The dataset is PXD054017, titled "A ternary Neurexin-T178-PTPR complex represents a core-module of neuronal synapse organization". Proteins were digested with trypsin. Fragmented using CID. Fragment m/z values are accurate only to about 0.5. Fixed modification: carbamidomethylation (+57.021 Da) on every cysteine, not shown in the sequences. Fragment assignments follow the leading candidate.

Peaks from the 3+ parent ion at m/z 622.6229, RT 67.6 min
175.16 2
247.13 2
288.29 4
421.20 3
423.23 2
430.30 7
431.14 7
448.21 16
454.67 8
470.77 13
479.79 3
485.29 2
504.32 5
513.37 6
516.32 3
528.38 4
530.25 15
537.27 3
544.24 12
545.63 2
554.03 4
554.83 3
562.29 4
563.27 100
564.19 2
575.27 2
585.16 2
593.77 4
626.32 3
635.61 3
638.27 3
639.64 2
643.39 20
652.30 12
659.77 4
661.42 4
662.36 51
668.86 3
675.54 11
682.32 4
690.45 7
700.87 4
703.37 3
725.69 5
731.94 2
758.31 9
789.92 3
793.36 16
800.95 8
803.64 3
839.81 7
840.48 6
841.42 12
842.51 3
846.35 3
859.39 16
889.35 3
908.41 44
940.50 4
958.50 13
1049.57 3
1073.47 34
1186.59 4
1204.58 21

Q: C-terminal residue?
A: That is arginine (R).

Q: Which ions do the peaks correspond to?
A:
- 175.16: y1
- 288.29: y2
- 421.20: b8-H2O 2+
- 431.14: b4
- 448.21: y3
- 454.67: y7 2+
- 470.77: b9-H2O 2+
- 479.79: b9 2+
- 504.32: y8 2+
- 530.25: b5
- 537.27: b10 2+
- 563.27: y4
- 564.19: y4 iso1
- 593.77: b11-H2O 2+
- 626.32: b6-NH3
- 643.39: b6 or b12-H2O 2+
- 652.30: b12 2+
- 662.36: y5
- 668.86: y11 2+
- 700.87: b13-H2O 2+
- 758.31: b7
- 789.92: b14 2+
- 793.36: y6
- 841.42: b8-H2O
- 842.51: b8-H2O iso1
- 859.39: b8
- 908.41: y7
- 940.50: b9-H2O
- 958.50: b9
- 1073.47: b10
- 1204.58: b11

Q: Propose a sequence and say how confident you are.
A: VGCNVLDTVDMVDCLR
Reliability: very high, 99%

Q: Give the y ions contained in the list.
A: y1, y2, y3, y4, y5, y6, y7, y8 and y11.

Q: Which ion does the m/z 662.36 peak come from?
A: The identity of the m/z 662.36 peak is y5: the last 5 residues (VDCLR), charge 1+.

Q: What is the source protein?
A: Neuroligin-3 (Nlgn3, Q8BYM5, Mus musculus), residues 315 to 330 (not unique: other genes encoding it, 2).

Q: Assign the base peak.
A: Peak m/z 563.27 -> y4: the last 4 residues (DCLR), charge 1+.